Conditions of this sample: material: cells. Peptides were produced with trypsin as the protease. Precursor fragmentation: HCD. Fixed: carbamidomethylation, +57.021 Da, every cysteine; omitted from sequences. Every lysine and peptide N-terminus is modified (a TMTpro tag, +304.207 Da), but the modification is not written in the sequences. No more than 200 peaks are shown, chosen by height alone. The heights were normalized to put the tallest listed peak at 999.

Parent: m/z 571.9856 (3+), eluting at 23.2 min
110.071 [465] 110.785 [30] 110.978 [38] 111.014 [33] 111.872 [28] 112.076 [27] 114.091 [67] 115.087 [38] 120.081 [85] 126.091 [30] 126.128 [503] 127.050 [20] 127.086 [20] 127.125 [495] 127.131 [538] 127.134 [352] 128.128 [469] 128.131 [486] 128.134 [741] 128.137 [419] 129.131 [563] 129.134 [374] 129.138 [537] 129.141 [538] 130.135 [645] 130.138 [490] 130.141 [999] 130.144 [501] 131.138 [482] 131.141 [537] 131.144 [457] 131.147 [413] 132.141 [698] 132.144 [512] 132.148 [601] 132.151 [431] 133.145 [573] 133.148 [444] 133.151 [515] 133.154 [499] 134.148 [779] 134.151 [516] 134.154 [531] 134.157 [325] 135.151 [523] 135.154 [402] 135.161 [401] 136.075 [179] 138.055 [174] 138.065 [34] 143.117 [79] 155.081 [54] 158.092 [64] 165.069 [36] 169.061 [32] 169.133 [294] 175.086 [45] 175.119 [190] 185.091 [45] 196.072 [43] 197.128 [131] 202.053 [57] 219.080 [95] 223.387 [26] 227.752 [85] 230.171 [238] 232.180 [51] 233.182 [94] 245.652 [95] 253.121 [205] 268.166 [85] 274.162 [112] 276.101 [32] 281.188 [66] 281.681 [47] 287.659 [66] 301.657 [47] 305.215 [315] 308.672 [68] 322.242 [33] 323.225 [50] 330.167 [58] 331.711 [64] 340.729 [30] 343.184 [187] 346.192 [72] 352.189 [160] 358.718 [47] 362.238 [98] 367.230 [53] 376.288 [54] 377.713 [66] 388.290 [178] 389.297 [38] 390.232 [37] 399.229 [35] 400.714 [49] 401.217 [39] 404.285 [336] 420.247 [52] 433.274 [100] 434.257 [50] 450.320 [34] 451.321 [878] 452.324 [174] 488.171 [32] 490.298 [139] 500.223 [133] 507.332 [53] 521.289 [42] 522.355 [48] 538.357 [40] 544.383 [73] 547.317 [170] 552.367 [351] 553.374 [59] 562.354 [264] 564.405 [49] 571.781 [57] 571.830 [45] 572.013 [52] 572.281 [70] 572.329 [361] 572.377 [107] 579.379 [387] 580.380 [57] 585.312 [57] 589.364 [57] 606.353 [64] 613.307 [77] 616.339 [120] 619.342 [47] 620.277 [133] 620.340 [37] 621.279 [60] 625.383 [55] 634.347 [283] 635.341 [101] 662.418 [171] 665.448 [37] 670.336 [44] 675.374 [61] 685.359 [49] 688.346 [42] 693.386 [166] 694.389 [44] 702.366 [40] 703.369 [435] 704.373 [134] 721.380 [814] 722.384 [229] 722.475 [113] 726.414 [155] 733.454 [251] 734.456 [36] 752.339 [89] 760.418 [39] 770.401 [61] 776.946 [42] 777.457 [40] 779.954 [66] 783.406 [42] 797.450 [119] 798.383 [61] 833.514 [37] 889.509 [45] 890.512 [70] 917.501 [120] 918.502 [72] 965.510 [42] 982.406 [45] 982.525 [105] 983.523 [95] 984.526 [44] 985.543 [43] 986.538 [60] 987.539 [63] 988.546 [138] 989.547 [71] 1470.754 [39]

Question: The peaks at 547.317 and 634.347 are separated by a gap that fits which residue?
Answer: With a residue mass of 87.032, serine (S) matches the gap of 87.030.

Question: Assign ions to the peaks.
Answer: [(451.321, "y1 +K"), (579.379, "y2 +Q"), (726.414, "y3 +M(ox)"), (797.450, "y4 +A"), (399.229, "y4²⁺"), (362.238, "b1 +G"), (490.298, "b2 +Q"), (547.317, "b3 +G"), (634.347, "b4 +S"), (721.380, "b5 +S"), (917.501, "b7 +PV"), (988.546, "b8 +A"), (562.354, "y2-NH3"), (281.681, "y2-NH3²⁺"), (662.418, "y3-CH4SO"), (733.454, "y4-CH4SO"), (367.230, "y4-CH4SO²⁺"), (616.339, "b4-H2O"), (703.369, "b5-H2O"), (606.353, "a4"), (693.386, "a5"), (889.509, "a7"), (268.166, "int PVA"), (305.215, "intact tag"), (126.128, "reporter ion"), (127.125, "reporter ion"), (127.131, "reporter ion"), (127.134, "reporter ion"), (128.128, "reporter ion"), (128.131, "reporter ion"), (128.134, "reporter ion"), (128.137, "reporter ion"), (129.131, "reporter ion"), (129.134, "reporter ion"), (129.138, "reporter ion"), (129.141, "reporter ion"), (130.135, "reporter ion"), (130.138, "reporter ion"), (130.141, "reporter ion"), (130.144, "reporter ion"), (131.138, "reporter ion"), (131.141, "reporter ion"), (131.144, "reporter ion"), (131.147, "reporter ion"), (132.141, "reporter ion"), (132.144, "reporter ion"), (132.148, "reporter ion"), (132.151, "reporter ion"), (133.145, "reporter ion"), (133.148, "reporter ion"), (133.151, "reporter ion"), (133.154, "reporter ion"), (134.148, "reporter ion"), (134.151, "reporter ion"), (134.154, "reporter ion"), (134.157, "reporter ion"), (135.151, "reporter ion"), (135.154, "reporter ion"), (135.161, "reporter ion"), (452.324, "y1 M+1"), (580.380, "y2 M+1"), (694.389, "a5 M+1"), (704.373, "b5-H2O M+1"), (722.384, "b5 M+1"), (734.456, "y4-CH4SO M+1"), (918.502, "b7 M+1"), (989.547, "b8 M+1")]

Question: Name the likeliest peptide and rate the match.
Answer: GQGSSPVAM(ox)QK (secure, 99%)